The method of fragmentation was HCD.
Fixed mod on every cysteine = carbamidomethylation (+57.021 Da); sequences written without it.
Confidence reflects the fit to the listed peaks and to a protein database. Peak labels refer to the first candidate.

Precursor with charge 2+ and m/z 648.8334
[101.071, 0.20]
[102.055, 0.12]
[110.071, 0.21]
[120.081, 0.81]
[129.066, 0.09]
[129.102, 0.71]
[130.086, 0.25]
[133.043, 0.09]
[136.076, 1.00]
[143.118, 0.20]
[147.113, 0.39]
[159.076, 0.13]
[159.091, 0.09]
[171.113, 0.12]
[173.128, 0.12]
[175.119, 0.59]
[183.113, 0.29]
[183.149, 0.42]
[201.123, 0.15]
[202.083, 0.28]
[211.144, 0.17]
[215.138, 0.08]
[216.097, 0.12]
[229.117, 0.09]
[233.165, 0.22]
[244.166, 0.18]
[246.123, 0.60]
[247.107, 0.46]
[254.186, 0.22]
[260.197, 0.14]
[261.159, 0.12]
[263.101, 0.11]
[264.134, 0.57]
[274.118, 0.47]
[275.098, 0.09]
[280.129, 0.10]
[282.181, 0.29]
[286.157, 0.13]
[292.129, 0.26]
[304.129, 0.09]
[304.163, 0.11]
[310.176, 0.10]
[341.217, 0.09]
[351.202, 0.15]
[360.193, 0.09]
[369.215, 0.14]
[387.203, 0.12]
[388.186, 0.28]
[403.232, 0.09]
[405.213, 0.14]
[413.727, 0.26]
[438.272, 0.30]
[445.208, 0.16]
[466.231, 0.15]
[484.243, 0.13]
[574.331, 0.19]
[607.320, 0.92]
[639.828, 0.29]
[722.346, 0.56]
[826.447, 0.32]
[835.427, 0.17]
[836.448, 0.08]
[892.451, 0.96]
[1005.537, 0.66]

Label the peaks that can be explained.
175.119 = y1 +R, 304.163 = y2 +E, 403.232 = y3 +V, 607.320 = y5 +GF, 722.346 = y6 +D, 835.427 = y7 +L, 892.451 = y8 +G, 1005.537 = y9 +L, 292.129 = b2 +QY, 405.213 = b3 +L, 274.118 = b2-18, 387.203 = b3-18, 388.186 = b3-17, 445.208 = b4-17, 101.071 = a1, 264.134 = a2, 639.828 = parent-18(2+), 143.118 = internal LG-28, 171.113 = internal LG, 201.123 = internal LD-28, 229.117 = internal LD, 102.055 = immonium E, 120.081 = immonium F, 136.076 = immonium Y

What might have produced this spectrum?
1. QYLGLDGFVER - very strong

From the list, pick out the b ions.
b2 and b3.

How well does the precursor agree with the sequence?
Taking 648.8328 as the calculated m/z, the error equals +1.0 ppm.